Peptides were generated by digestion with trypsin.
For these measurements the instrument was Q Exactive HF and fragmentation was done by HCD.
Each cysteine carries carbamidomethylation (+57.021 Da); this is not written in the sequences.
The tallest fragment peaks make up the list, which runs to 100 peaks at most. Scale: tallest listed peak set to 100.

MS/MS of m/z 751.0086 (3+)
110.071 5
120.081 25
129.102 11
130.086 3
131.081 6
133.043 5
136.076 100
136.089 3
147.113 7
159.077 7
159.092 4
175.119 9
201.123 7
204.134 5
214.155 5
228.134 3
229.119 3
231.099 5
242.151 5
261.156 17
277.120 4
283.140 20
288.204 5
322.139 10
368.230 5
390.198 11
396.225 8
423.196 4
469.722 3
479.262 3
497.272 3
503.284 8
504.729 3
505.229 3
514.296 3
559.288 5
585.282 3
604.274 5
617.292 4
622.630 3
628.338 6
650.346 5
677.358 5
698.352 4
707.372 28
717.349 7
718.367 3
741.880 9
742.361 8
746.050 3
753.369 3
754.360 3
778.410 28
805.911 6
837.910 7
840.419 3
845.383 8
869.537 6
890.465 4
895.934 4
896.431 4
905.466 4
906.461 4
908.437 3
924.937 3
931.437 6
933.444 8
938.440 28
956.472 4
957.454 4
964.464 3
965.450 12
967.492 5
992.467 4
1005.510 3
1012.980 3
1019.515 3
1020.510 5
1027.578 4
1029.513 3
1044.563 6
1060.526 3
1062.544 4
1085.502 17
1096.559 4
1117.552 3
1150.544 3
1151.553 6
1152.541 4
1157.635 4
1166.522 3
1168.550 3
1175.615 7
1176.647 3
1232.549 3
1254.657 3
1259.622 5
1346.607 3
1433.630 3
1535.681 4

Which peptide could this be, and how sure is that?
#1 SAYPGQITSNM(ox)FCAGFLEGGK	99%

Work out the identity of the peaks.
120.08 -> imm. F; 129.10 -> y1-H2O; 130.09 -> y1-NH3; 131.08 -> y3(2+); 133.04 -> imm. C(cam); 136.08 -> imm. Y; 147.11 -> y1; 159.08 -> b2; 204.13 -> y2; 214.16 -> int(QI-CO); 242.15 -> int(QI); 261.16 -> y3; 283.14 -> int(PGQ); 322.14 -> b3; 390.20 -> y4; 396.23 -> int(PGQI); 469.72 -> y9(2+); 497.27 -> int(PGQIT); 503.28 -> y5; 604.27 -> b6; 650.35 -> y6; 707.37 -> y7; 717.35 -> b7; 778.41 -> y8; 933.44 -> y18-CH4SO(2+); 938.44 -> y9; 965.45 -> y18(2+); 1085.50 -> y10; 1166.52 -> b11; 1168.55 -> y11-CH4SO; 1232.55 -> y11; 1346.61 -> y12; 1433.63 -> y13